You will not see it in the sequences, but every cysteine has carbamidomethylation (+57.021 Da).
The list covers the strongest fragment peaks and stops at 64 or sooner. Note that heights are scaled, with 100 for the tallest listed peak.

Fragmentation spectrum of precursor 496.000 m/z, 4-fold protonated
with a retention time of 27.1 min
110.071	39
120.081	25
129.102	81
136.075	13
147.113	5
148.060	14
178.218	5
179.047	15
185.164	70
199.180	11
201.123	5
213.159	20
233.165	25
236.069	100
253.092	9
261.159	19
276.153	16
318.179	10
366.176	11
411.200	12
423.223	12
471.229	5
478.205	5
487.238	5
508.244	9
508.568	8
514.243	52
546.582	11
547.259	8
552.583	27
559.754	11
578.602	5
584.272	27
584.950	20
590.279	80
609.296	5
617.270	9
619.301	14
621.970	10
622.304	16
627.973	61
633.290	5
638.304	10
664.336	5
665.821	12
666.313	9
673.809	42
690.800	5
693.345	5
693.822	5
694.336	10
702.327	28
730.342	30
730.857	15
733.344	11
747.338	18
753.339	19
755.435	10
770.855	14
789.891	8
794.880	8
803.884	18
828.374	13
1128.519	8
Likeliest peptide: VLLDHGAGINTHSNEFKE - confident
Backbone bonds with an ion: 12 of 17
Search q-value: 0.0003
Termini: one end was not made by the enzyme
Identified fragments: immonium H = 110.071 | immonium F = 120.081 | y1+ = 148.060 | a2+ = 185.164 | b2+ = 213.159 | DH internal = 253.092 | y2+ = 276.153 | b6++ = 318.179 | LDH internal = 366.176 | y3+ = 423.223 | y17++++ = 471.229 | y14+++ = 514.243 | y15+++ = 552.583 | y16+++ = 590.279 | y17+++ = 627.973 | y11++ = 638.304 | y5+ = 666.313 | y12++ = 673.809 | y13-NH3++ = 693.822 | y13++ = 702.327 | y6+ = 753.339 | y14++ = 770.855 | y15++ = 828.374

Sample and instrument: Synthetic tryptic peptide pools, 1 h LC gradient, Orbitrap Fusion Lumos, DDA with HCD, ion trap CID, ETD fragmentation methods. Fragmentation used: HCD. The peptides are synthetic standards.